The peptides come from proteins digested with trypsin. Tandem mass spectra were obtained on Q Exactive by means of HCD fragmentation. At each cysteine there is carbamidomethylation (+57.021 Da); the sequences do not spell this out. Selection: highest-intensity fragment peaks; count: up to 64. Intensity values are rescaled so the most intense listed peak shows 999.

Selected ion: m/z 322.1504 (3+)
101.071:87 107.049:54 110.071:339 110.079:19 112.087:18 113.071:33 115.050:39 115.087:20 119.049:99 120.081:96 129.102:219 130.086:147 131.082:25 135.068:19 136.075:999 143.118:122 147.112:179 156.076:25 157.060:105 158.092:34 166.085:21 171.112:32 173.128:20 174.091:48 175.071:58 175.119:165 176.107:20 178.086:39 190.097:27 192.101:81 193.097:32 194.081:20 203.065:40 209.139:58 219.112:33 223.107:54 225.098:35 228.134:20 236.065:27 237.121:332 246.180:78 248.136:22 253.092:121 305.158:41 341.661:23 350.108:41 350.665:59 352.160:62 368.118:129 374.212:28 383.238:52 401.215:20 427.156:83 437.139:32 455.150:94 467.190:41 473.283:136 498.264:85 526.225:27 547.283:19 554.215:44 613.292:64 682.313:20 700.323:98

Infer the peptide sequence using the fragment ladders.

Charge 3+ and m/z 322.1504 put the neutral mass of the precursor at 963.429 Da.

Stepping through the y ions from the C-terminus, beginning from water plus a proton (19.018):
y1 147.112: +128.094 = K
y2 246.180: +99.068 = V
y3 383.238: +137.058 = H
y4 498.264: +115.026 = D
y5 613.292: +115.028 = D
y6 700.323: +87.031 = S
Mass difference, last y ion to MH+: 264.11 = maybe T + Y; order not shown

So far the sequence reads (264.11 Da)SDDHVK, with masses in place of the unread parts.

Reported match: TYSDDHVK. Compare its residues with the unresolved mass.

The gap of 264.11 is TY, calculated 264.111.
The peptide's calculated mass is 963.430 Da.

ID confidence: near certain, 99%
Identified fragments: {"imm. H": 110.071, "y1-H2O": 129.102, "y1-NH3": 130.086, "imm. Y": 136.075, "y1": 147.112, "int SD-CO": 175.071, "int SD": 203.065, "int DH-CO": 225.098, "a2": 237.121, "y2": 246.180, "int DH": 253.092, "y6-H2O++": 341.661, "y6++": 350.665, "int DHV": 352.160, "int DDH": 368.118, "y3": 383.238, "int SDDH": 455.150, "int DDHV": 467.190, "y4": 498.264, "y5": 613.292, "y6-H2O": 682.313, "y6": 700.323}